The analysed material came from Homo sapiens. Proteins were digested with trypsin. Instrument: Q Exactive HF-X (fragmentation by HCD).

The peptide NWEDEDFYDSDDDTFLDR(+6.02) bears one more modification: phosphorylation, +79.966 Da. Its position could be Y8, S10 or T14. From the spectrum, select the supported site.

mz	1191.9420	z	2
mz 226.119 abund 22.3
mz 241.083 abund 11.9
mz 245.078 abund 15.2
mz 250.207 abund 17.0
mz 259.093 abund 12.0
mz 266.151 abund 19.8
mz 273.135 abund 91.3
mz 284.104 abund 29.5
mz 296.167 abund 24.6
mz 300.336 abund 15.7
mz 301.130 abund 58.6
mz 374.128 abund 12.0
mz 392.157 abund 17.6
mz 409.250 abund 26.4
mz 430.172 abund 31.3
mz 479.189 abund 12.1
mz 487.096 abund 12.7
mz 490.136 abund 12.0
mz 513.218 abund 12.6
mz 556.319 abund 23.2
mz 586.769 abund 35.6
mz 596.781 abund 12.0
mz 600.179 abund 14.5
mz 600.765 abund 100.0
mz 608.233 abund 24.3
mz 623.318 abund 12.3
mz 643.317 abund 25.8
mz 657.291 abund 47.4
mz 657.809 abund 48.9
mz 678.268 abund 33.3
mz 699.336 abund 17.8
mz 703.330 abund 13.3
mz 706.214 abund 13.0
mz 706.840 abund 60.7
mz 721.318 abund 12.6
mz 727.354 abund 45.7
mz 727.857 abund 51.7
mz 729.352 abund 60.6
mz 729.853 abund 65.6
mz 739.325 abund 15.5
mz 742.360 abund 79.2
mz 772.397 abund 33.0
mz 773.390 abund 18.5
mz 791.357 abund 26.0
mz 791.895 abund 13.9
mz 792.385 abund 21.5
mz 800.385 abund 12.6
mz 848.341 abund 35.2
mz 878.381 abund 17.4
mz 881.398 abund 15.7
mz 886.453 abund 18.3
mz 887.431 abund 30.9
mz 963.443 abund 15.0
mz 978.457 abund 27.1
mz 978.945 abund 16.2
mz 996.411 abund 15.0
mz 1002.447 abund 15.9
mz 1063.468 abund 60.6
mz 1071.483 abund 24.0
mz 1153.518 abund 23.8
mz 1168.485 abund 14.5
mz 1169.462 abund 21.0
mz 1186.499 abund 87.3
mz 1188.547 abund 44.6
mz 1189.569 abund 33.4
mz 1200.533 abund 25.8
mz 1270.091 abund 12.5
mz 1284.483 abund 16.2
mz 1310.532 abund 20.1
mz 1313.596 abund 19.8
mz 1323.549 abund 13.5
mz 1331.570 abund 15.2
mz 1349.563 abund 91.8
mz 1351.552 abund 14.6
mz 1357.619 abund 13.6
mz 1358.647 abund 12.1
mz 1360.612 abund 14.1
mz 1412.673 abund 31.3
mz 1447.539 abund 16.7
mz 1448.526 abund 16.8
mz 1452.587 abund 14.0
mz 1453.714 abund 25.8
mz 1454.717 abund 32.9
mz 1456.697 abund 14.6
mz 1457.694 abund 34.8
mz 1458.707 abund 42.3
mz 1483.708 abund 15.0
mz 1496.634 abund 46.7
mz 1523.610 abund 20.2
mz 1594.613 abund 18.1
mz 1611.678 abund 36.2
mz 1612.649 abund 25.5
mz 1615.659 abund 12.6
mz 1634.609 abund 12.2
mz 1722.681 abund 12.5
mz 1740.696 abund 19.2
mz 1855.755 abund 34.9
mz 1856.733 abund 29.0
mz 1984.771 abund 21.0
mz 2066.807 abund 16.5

Localization to S10 is in line with y9 at 1169.462 and y10 at 1284.483; localization to Y8 is not. The fragment evidence, y6 at 772.397, y7 at 887.431 and y8 at 1002.447, agrees with S10 but not with T14. Site: S10. Peptide: NWEDEDFYDS(+79.97)DDDTFLDR(+6.02).

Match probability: 99%
Fragment matches: 296.167 [y2] | 409.250 [y3] | 556.319 [y4] | 772.397 [y6] | 887.431 [y7] | 1002.447 [y8] | 1169.462 [y9] | 1284.483 [y10] | 1447.539 [y11] | 1594.613 [y12] | 301.130 [b2] | 430.172 [b3] | 1071.483 [y9-98] | 1186.499 [y10-98] | 1349.563 [y11-98] | 1496.634 [y12-98] | 1611.678 [y13-98] | 1740.696 [y14-98] | 1855.755 [y15-98] | 1984.771 [y16-98] | 284.104 [b2-17] | 273.135 [a2]